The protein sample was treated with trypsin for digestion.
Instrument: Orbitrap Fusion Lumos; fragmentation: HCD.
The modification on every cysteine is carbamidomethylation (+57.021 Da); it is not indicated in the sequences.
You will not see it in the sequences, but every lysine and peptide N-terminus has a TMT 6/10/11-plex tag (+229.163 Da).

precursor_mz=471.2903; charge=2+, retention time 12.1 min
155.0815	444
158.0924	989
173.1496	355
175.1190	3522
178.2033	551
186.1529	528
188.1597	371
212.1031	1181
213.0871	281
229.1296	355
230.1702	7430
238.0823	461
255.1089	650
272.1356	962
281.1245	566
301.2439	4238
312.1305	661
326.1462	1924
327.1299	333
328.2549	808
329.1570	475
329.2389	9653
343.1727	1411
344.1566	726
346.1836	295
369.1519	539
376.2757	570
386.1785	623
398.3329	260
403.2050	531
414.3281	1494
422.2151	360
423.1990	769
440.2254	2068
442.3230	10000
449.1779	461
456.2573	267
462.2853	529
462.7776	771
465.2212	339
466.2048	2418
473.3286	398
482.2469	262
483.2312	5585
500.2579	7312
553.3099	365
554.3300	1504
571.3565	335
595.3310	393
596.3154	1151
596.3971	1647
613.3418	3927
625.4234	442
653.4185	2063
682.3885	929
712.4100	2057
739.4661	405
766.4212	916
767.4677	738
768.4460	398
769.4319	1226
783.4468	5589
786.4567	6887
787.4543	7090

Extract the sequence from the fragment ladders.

Precursor (2+) at m/z 471.2903: neutral mass 940.566 Da.

y ions in order from the C-terminus, measured from water plus a proton (19.018):
y1 175.1190: +156.1012 = R
y3 346.1836: +171.0646 = a gap, perhaps G + N
y4 403.2050: +57.0214 = G
y5 500.2579: +97.0529 = P
y6 613.3418: +113.0839 = L/I
From the last y ion up to MH+: 328.23 = V with the terminal +229.16

b fragments, read from the N-terminus, starting with one proton (1.007):
b1 329.2389: +328.2316 = V with the terminal +229.16
b2 442.3230: +113.0841 = L/I
b4 596.3971: +154.0741 = a gap, perhaps G + P
b5 653.4185: +57.0214 = G
b6 767.4677: +114.0492 = N
Gap from the last b ion to MH+ - H2O: 156.10 = R

Peptide: VIPGGNR | calculated mass: 940.566 Da. The ladders do not distinguish L from I.

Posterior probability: 0.99
Fragment ions: y(1) +R = 175.1190; y(3) +GN = 346.1836; y(4) +G = 403.2050; y(5) +P = 500.2579; y(6) +I = 613.3418; b(1) +V = 329.2389; b(2) +I = 442.3230; b(4) +PG = 596.3971; b(5) +G = 653.4185; b(6) +N = 767.4677; y(1)-NH3 = 158.0924; y(2)-NH3 = 272.1356; y(3)-NH3 = 329.1570; y(4)-NH3 = 386.1785; y(5)-NH3 = 483.2312; y(6)-NH3 = 596.3154; a(1) = 301.2439; a(2) = 414.3281; a(5) = 625.4234; a(6) = 739.4661; p-H2O^2 = 462.2853; p-NH3^2 = 462.7776; int. PG = 155.0815; int. PGG = 212.1031; int. PGGN = 326.1462; cleaved tag = 230.1702